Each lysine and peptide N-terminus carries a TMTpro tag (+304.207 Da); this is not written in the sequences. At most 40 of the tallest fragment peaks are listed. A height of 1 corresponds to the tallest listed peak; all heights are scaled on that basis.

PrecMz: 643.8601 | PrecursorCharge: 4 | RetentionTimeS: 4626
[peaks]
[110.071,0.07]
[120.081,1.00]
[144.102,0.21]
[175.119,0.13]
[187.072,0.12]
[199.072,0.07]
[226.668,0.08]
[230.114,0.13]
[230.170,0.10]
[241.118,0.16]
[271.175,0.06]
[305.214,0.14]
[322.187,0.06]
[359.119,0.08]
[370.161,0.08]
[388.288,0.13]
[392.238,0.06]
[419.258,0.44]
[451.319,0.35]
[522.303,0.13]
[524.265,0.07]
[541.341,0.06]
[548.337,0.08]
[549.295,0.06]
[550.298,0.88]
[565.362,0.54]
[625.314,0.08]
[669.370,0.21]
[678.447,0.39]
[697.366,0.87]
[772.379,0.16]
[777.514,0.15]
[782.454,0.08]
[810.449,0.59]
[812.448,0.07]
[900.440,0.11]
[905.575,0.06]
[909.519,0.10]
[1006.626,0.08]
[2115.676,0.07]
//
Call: NMFLVGEGDSVITQVLNK
Probability correct: 0.99
Chemical formula: C102[13C]14H192N24[15N]4O34S | Monoisotopic mass: 2571.4228 Da | Error: -4.5 ppm | Cleavages seen: 11 of 17 | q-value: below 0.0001 | Protein match: PC4 and SFRS1-interacting protein (PSIP1, O75475) | Residues: 425-442 | Neutral mass: 2571.411 Da
Peak assignments: imm. F at 120.08, GE internal at 187.07, TQ internal at 230.11, intact tag at 305.21, GEGD internal at 359.12, b1 at 419.26, y1 at 451.32, a2 at 522.30, y2-NH3 at 548.34, b2 at 550.30, y2 at 565.36, a3 at 669.37, y3 at 678.45, b3 at 697.37, y4 at 777.51, a4 at 782.45, b4 at 810.45, y5 at 905.58, b5 at 909.52, y6 at 1006.63

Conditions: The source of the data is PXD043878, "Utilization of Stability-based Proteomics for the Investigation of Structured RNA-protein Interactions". The sample derives from Homo sapiens. Proteolysis: trypsin. How were the spectra acquired? On Orbitrap Exploris 480, using HCD.